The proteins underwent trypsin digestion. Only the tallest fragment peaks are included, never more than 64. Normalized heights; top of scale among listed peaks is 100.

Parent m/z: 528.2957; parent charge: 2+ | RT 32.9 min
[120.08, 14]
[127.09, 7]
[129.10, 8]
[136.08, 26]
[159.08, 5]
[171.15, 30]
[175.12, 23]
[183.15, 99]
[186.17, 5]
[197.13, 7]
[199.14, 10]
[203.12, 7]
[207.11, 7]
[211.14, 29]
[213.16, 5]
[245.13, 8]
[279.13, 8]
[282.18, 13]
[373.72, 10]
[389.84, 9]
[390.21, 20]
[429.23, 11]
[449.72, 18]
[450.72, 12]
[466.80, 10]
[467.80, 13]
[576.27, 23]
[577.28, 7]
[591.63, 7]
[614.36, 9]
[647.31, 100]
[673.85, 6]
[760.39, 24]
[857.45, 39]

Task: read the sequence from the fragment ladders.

For the precursor at m/z 528.2957 in charge state 2+, the neutral mass is 1054.577 Da.

For the y series, read from the C-terminus and start from water plus a proton (19.018):
y1 175.12: +156.10 = R
y3 390.21: +215.09 = a gap that may be N + T, or Q + S (this step gives no order)
y(n) 576.27: +186.06 = a gap that may be W, or A + D, or E + G (this step gives no order)
y(n) 647.31: +71.04 = A
y(n) 760.39: +113.08 = L/I
y(n) 857.45: +97.06 = P
Taking the last y ion from MH+ leaves 198.13 = a mass that would fit V + V

Putting the steps together: {198.13}PLA{186.06}{215.09}R. This is not a full sequence. Mass does not tell L from I, so L stands for either.

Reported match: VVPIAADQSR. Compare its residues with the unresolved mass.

Gap 198.13 -> VV (198.137)
Gap 186.06 -> AD (186.064)
Gap 215.09 -> QS (215.091)
The peptide's calculated mass is 1054.577 Da.

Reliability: secure, 99%
Ions assigned: a2 171.15, y1 175.12, PI-CO internal 183.15, VP internal 197.13, b2 199.14, PI internal 211.14, y2-NH3 245.13, PIA internal 282.18, y3 390.21, y8^2+ 429.23, y5 576.27, y6 647.31, y7 760.39, y8 857.45